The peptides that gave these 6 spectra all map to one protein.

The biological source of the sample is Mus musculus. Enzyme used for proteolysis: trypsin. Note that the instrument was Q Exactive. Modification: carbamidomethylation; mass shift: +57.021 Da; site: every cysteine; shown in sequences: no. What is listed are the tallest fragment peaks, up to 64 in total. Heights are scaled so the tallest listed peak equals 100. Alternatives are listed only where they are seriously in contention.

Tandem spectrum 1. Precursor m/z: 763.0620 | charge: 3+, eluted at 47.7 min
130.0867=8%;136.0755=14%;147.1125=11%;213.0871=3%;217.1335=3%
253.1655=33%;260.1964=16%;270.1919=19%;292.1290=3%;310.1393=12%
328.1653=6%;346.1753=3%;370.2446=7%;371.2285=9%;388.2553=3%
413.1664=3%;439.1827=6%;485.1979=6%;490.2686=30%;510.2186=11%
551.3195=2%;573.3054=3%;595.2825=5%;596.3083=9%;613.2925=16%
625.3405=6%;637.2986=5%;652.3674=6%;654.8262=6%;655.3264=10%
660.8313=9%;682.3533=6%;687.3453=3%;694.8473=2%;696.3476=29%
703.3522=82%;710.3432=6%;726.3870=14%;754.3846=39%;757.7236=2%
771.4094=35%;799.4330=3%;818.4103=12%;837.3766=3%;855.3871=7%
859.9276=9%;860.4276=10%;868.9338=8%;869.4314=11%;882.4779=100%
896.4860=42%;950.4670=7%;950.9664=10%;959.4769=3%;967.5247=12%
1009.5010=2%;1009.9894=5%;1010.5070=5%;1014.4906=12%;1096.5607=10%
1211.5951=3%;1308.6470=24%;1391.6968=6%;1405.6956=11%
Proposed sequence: LRPGSGGEKPPDEAPFTYQLK
Match probability: 99%
Next best: n/a
Marked peaks: 130.09 (y1-NH3); 136.08 (immonium Y); 147.11 (y1); 213.09 (PD internal); 253.17 (b2-NH3); 260.20 (y2); 270.19 (b2); 292.13 (YQ internal); 310.14 (PPD internal); 328.17 (PFT-H2O internal); 346.18 (PFT internal); 370.24 (y3-H2O); 371.23 (y3-NH3); 388.26 (y3); 413.17 (PDEA internal); 439.18 (PPDE internal); 485.20 (PGSGGE internal); 490.27 (b10 2+); 510.22 (PPDEA internal); 551.32 (y4); 596.31 (b12 2+); 625.34 (b7); 637.30 (PFTYQ internal); 652.37 (y5); 654.83 (y11 2+); 660.83 (b13 2+); 687.35 (b14-H2O 2+); 696.35 (b14 2+); 703.35 (y12 2+); 726.39 (a8); 754.38 (b8); 799.43 (y6); 818.41 (b16 2+); 859.93 (b17-H2O 2+); 860.43 (y15 2+); 868.93 (b17 2+); 869.43 (b17 2+ isotope); 882.48 (b9); 896.49 (y7); 950.47 (b18 2+); 950.97 (b18 2+ isotope); 967.52 (y8); 1009.50 (y19 2+); 1014.49 (b19 2+); 1096.56 (y9); 1211.60 (y10); 1308.65 (y11); 1391.70 (b14); 1405.70 (y12)

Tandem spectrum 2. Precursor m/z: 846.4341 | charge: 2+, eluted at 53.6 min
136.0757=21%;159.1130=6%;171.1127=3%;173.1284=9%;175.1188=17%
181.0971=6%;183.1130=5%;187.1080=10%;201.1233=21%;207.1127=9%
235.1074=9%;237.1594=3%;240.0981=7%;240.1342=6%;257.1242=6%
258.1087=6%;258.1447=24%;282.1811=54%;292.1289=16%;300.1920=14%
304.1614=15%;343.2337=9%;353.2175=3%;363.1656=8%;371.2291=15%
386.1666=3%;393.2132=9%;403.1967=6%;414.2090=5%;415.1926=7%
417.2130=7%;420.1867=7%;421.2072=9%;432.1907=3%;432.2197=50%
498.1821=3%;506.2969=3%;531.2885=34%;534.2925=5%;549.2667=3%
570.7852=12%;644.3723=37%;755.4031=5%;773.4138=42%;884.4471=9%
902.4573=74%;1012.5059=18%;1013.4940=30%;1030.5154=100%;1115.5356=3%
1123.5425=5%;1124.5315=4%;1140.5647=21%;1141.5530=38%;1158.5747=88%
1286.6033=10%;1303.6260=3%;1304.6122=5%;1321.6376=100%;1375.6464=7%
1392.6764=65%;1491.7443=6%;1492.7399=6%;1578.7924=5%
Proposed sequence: ISVAYQQEELVQER
Match probability: 99%
Next best: n/a
Marked peaks: 136.08 (immonium Y); 159.11 (SV-CO internal); 171.11 (VA internal); 173.13 (a2); 175.12 (y1); 183.11 (b2-H2O); 187.11 (SV internal); 201.12 (b2); 207.11 (AY-CO internal); 235.11 (AY internal); 240.10 (QE-H2O internal); 240.13 (SVA-H2O internal); 257.12 (QQ internal); 258.11 (QE internal); 258.14 (SVA internal); 282.18 (b3-H2O); 292.13 (YQ internal); 300.19 (b3); 304.16 (y2); 343.23 (a4); 353.22 (b4-H2O); 363.17 (AYQ internal); 371.23 (b4); 386.17 (QQE internal); 414.21 (y3-H2O); 415.19 (y3-NH3); 420.19 (YQQ internal); 421.21 (SVAY internal); 432.22 (y3); 506.30 (a5); 531.29 (y4); 534.29 (b5); 570.79 (y9-H2O 2+); 644.37 (y5); 755.40 (y6-H2O); 773.41 (y6); 884.45 (y7-H2O); 902.46 (y7); 1012.51 (y8-H2O); 1013.49 (y8-NH3); 1030.52 (y8); 1140.56 (y9-H2O); 1141.55 (y9-NH3); 1158.57 (y9); 1303.63 (y10-H2O); 1304.61 (y10-NH3); 1321.64 (y10); 1375.65 (y11-NH3); 1392.68 (y11); 1491.74 (y12); 1492.74 (y12 isotope)

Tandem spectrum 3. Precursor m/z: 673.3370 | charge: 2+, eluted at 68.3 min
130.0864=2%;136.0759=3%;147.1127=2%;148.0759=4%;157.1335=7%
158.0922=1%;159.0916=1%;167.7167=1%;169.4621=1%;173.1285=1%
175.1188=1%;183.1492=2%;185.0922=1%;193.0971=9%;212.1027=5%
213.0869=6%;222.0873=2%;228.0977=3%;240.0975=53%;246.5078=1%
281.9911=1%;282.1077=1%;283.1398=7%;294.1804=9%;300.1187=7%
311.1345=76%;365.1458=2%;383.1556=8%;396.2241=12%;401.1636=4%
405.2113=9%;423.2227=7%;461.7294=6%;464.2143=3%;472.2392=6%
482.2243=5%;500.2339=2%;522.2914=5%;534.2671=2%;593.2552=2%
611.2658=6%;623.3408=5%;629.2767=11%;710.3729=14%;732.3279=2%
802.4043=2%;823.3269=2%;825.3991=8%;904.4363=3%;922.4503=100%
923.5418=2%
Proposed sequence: [Gln->pyro-Glu]-QQAIPDSTVEFK
Match probability: 99%
Next best: n/a
Marked peaks: 130.09 (y1-NH3); 147.11 (y1); 185.09 (PD-CO internal); 212.10 (a2); 213.09 (PD internal); 222.09 (b2-H2O); 240.10 (b2); 282.11 (PDS-H2O internal); 283.14 (a3); 294.18 (y2); 300.12 (PDS internal); 311.13 (b3); 401.16 (PDST internal); 405.21 (y3-H2O); 423.22 (y3); 461.73 (y8 2+); 500.23 (PDSTV internal); 522.29 (y4); 623.34 (y5); 629.28 (PDSTVE internal); 710.37 (y6); 825.40 (y7); 904.44 (y8-H2O); 922.45 (y8)

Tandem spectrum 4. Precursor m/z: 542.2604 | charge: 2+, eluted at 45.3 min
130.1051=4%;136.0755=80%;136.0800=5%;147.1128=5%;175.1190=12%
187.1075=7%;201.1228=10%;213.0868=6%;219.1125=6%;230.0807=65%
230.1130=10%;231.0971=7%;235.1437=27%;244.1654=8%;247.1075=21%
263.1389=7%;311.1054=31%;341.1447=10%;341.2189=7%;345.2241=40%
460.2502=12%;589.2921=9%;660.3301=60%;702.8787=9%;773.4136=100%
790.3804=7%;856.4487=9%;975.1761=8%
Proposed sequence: YM[Oxidation]IAEDLGR
Match probability: 99%
Next best: n/a
Marked peaks: 136.08 (immonium Y); 175.12 (y1); 247.11 (b2-CH4SO); 311.11 (b2); 345.22 (y3); 460.25 (y4); 589.29 (y5); 660.33 (y6); 773.41 (y7); 856.45 (y8-CH4SO)

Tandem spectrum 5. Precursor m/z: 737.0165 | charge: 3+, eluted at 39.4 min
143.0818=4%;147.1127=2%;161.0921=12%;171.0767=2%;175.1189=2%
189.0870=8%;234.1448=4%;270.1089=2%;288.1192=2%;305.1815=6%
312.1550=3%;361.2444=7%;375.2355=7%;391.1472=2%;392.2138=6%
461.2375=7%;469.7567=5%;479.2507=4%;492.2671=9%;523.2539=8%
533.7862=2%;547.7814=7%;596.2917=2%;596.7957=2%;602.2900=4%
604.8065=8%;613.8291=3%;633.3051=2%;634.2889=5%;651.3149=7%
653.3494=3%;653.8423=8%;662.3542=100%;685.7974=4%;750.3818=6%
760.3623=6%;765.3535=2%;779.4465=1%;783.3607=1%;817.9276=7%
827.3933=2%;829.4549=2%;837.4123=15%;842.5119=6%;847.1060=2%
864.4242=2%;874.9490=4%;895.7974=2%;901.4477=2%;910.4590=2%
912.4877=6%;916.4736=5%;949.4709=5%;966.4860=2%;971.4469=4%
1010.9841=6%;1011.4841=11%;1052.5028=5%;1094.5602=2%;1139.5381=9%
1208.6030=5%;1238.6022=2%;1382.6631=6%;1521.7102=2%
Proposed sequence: TSSDVSLHGSVSSQSVQMSASK
Match probability: 99%
Next best: n/a
Marked peaks: 147.11 (y1); 161.09 (a2); 171.08 (b2-H2O); 189.09 (b2); 234.14 (y2); 305.18 (y3); 391.15 (b4); 392.21 (y4); 523.25 (y5); 633.31 (y6-H2O); 634.29 (y6-NH3); 651.31 (y6); 750.38 (y7); 760.36 (y15 2+); 827.39 (b8); 837.41 (y8); 901.45 (y18-NH3 2+); 971.45 (b10); 1010.98 (y20 2+); 1011.48 (y20 2+ isotope); 1052.50 (y10); 1139.54 (y11); 1238.60 (y12); 1382.66 (y14)

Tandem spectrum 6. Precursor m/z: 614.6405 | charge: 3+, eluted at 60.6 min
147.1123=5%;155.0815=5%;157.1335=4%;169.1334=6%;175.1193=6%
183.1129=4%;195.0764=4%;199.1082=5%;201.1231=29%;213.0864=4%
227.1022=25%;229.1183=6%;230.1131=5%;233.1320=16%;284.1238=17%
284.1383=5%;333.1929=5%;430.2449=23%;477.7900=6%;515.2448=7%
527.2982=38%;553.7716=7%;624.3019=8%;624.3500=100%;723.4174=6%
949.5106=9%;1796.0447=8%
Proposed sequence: TQTTTMATGPEVPPPWK
Match probability: 99%
Next best: n/a
Marked peaks: 147.11 (y1); 155.08 (GP internal); 199.11 (PE-CO internal); 201.12 (EV-CO internal); 213.09 (b2-NH3); 227.10 (PE internal); 229.12 (EV internal); 230.11 (b2); 284.12 (GPE internal); 284.14 (PW internal); 333.19 (y2); 430.24 (y3); 515.24 (b5-H2O); 527.30 (y4); 624.35 (y5); 723.42 (y6); 949.51 (y8)

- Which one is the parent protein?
  Titin (Ttn, A2ASS6).